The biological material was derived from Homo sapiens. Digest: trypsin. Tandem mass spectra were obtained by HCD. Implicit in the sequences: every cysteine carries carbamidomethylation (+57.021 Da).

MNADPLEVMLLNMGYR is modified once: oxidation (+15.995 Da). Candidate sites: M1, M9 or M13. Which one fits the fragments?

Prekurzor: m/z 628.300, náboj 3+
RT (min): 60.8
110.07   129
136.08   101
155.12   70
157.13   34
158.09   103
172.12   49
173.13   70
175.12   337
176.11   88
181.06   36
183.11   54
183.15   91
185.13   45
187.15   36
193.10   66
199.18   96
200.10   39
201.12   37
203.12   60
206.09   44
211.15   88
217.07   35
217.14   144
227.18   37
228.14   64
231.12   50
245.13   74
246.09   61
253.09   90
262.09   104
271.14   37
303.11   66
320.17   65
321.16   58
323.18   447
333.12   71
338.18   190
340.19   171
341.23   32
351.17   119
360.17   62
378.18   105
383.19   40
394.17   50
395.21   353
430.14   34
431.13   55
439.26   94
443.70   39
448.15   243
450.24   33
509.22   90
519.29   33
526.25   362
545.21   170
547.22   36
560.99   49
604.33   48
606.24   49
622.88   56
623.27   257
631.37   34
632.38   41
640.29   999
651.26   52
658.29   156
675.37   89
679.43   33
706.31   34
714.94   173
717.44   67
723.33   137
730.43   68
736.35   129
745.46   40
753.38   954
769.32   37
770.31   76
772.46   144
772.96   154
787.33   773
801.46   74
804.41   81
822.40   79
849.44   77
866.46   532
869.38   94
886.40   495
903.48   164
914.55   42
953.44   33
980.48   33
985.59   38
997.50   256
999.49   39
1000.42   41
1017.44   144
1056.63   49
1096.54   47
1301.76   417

The fragment evidence, b7 at 787.33, b8 at 886.40 and y8 at 997.50, agrees with M1 but not with M9. Agreement with y5 at 640.29, y6 at 753.38 and b7 at 787.33 is found for M1 but not for M13. It is on M1, making the peptide M(+15.99)NADPLEVMLLNMGYR.

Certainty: 90%
Ion assignments: {"136.08": "Imm-Y", "158.09": "y1-17", "175.12": "y1", "183.15": "internal PL-28", "199.18": "internal LL-28", "203.12": "internal VM-28", "211.15": "internal PL", "217.14": "internal ML-28", "227.18": "internal LL", "228.14": "internal LN", "231.12": "internal VM", "245.13": "internal ML", "246.09": "internal NM", "262.09": "b2", "303.11": "internal NMG", "320.17": "y2-18", "321.16": "y2-17", "333.12": "b3", "338.18": "y2", "340.19": "internal PLE", "378.18": "y3-17", "395.21": "y3", "430.14": "b4-18", "431.13": "b4-17", "439.26": "internal PLEV", "448.15": "b4", "509.22": "y4-17", "526.25": "y4", "545.21": "b5", "623.27": "y5-17", "640.29": "y5", "658.29": "b6", "723.33": "b7-64", "736.35": "y6-17", "753.38": "y6", "769.32": "b7-18", "770.31": "b7-17", "787.33": "b7", "822.40": "b8-64", "849.44": "y7-17", "866.46": "y7", "869.38": "b8-17", "886.40": "b8", "953.44": "b9-64", "980.48": "y8-17", "997.50": "y8", "1000.42": "b9-17", "1017.44": "b9"}